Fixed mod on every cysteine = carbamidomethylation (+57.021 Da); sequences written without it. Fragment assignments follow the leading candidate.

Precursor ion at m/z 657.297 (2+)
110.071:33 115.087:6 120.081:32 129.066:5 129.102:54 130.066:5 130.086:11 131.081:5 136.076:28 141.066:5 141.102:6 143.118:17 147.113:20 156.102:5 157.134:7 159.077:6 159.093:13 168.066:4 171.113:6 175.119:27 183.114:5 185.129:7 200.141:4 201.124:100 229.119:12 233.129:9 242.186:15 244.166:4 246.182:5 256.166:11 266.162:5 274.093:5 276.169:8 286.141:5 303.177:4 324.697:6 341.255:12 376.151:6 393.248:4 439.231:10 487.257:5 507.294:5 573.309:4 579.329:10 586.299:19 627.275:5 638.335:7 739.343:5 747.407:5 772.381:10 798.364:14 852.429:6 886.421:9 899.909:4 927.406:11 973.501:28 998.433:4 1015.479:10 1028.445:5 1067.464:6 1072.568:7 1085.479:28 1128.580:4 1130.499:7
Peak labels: 120.081 = F immonium, 129.102 = y1-H2O+, 130.086 = y1-NH3+, 147.113 = y1+, 201.124 = a2+, 229.119 = b2+, 246.182 = y2+, 286.141 = b3+, 393.248 = y3+, 507.294 = y4+, 638.335 = y5+, 798.364 = y6+, 927.406 = y7+, 1067.464 = y9-H2O+, 1085.479 = y9+
Best match: DIGTECMNFVK 0.99
Monoisotopic mass: 1312.5792 Da
Matched intensity: 42%
Bonds covered: 9 of 10
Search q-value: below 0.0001

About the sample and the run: The sample comes from Homo sapiens. Conditions of this sample: material: integrin adhesion complexes from keratinocytes; time: 72 h culture; extract: DTBP-crosslinked integrin adhesion complex isolation, in-gel trypsin digestion. Proteins were cut into peptides with trypsin. Measured on Q Exactive HF.